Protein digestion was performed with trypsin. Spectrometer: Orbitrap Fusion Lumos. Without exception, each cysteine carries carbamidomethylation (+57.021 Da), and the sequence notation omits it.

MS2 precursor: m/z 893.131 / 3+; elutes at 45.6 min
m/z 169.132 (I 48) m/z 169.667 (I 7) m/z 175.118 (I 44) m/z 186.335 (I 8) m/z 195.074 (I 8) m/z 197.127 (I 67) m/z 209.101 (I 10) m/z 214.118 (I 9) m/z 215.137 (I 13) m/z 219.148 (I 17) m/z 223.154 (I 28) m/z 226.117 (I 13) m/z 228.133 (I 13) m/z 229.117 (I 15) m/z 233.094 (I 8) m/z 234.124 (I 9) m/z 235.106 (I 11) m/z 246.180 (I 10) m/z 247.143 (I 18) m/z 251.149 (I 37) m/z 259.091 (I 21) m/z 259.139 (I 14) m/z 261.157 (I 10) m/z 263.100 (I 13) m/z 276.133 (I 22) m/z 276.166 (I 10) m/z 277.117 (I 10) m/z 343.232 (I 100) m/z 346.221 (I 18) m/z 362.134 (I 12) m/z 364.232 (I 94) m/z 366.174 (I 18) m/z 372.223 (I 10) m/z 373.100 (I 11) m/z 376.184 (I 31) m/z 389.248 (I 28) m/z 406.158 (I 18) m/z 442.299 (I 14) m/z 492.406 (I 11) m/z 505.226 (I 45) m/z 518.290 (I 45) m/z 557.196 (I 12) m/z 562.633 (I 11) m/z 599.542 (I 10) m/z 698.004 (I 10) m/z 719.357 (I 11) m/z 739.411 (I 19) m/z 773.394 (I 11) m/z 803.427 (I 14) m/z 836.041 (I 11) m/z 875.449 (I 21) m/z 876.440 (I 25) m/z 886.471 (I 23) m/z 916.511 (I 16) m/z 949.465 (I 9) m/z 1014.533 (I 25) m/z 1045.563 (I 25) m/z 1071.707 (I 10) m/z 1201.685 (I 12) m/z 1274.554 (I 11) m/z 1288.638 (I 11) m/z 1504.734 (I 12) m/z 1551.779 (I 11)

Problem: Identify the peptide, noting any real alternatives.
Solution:
#1 ILHIDFFQLFDDKEITMEVPVK: good, 95%

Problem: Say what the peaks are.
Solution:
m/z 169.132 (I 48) [unknown] m/z 169.667 (I 7) [unknown] m/z 175.118 (I 44) [unknown] m/z 186.335 (I 8) [unknown] m/z 195.074 (I 8) [unknown] m/z 197.127 (I 67) [unknown] m/z 209.101 (I 10) [unknown] m/z 214.118 (I 9) [unknown] m/z 215.137 (I 13) [unknown] m/z 219.148 (I 17) [unknown] m/z 223.154 (I 28) [unknown] m/z 226.117 (I 13) [unknown] m/z 228.133 (I 13) [unknown] m/z 229.117 (I 15) [unknown] m/z 233.094 (I 8) [unknown] m/z 234.124 (I 9) [unknown] m/z 235.106 (I 11) [unknown] m/z 246.180 (I 10) [y2] m/z 247.143 (I 18) [unknown] m/z 251.149 (I 37) [unknown] m/z 259.091 (I 21) [unknown] m/z 259.139 (I 14) [unknown] m/z 261.157 (I 10) [unknown] m/z 263.100 (I 13) [unknown] m/z 276.133 (I 22) [unknown] m/z 276.166 (I 10) [unknown] m/z 277.117 (I 10) [unknown] m/z 343.232 (I 100) [y3] m/z 346.221 (I 18) [b3-18] m/z 362.134 (I 12) [int TME] m/z 364.232 (I 94) [b3] m/z 366.174 (I 18) [int HID] m/z 372.223 (I 10) [unknown] m/z 373.100 (I 11) [unknown] m/z 376.184 (I 31) [int IDF] m/z 389.248 (I 28) [unknown] m/z 406.158 (I 18) [unknown] m/z 442.299 (I 14) [y4] m/z 492.406 (I 11) [unknown] m/z 505.226 (I 45) [unknown] m/z 518.290 (I 45) [unknown] m/z 557.196 (I 12) [unknown] m/z 562.633 (I 11) [unknown] m/z 599.542 (I 10) [unknown] m/z 698.004 (I 10) [unknown] m/z 719.357 (I 11) [unknown] m/z 739.411 (I 19) [b6] m/z 773.394 (I 11) [unknown] m/z 803.427 (I 14) [y7] m/z 836.041 (I 11) [unknown] m/z 875.449 (I 21) [unknown] m/z 876.440 (I 25) [unknown] m/z 886.471 (I 23) [b7] m/z 916.511 (I 16) [y8] m/z 949.465 (I 9) [unknown] m/z 1014.533 (I 25) [b8] m/z 1045.563 (I 25) [y9] m/z 1071.707 (I 10) [unknown] m/z 1201.685 (I 12) [unknown] m/z 1274.554 (I 11) [unknown] m/z 1288.638 (I 11) [unknown] m/z 1504.734 (I 12) [b12] m/z 1551.779 (I 11) [unknown]

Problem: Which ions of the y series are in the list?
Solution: y2, y3, y4, y7, y8 and y9.

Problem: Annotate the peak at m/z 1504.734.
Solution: m/z 1504.734 is identified as b12, representing the first 12 residues (ILHIDFFQLFDD), charge 1+.